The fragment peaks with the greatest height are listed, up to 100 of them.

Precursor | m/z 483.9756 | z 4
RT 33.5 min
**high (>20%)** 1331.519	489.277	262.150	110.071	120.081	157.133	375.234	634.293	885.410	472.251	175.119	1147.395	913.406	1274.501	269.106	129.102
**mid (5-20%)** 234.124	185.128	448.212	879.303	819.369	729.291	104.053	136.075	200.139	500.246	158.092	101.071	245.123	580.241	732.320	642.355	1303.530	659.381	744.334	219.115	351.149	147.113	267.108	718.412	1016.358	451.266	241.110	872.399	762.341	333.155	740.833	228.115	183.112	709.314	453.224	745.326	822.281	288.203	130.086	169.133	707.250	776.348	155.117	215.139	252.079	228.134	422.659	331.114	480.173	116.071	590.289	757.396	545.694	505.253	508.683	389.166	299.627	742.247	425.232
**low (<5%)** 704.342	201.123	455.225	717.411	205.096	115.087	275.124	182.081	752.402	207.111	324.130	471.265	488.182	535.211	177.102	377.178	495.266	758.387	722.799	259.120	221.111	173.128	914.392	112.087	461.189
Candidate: AIMHHEGHMDDGLNLSR
Estimated probability: 99%
Next best: none in contention
Chemical formula: C79H125N27O26S2
Mass error: +0.1 ppm
Share of listed intensity explained: 59%
Bond coverage: 12 of 16
Protein: Ryanodine receptor 2 (Ryr2, E9Q401)
Position in protein: 391-407
Protein's organism: Mus musculus
Precursor neutral mass: 1931.873 Da
Annotated peaks: 104.053 [imm. M] | 110.071 [imm. H] | 112.087 [imm. R-17] | 157.133 [a2] | 158.092 [y1-17] | 173.128 [internal-LS-28] | 175.119 [y1] | 183.112 [internal-LS-18] | 185.128 [b2] | 200.139 [internal-LN-28] | 201.123 [internal-LS] | 228.134 [internal-LN] | 241.110 [internal-MH-28] | 245.123 [y2-17] | 262.150 [y2] | 267.108 [internal-HE] | 269.106 [internal-MH] | 275.124 [internal-HH] | 324.130 [internal-HEG] | 375.234 [y3] | 425.232 [a4] | 453.224 [b4] | 461.189 [internal-HHEG] | 471.265 [y4-18] | 472.251 [y4-17] | 489.277 [y4] | 580.241 [b10^2+] | 590.289 [b5] | 642.355 [y6-17] | 659.381 [y6] | 722.799 [b13^2+] | 732.320 [y13-17^2+] | 740.833 [y13^2+] | 776.348 [b7] | 885.410 [a8] | 913.406 [b8] | 1274.501 [b11] | 1303.530 [a12] | 1331.519 [b12]

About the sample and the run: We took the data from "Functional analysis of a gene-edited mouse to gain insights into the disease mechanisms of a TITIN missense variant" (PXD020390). Organism of origin: Mus musculus. Experimental condition: material: heart. Proteolysis was carried out with trypsin. Data acquired on Q Exactive.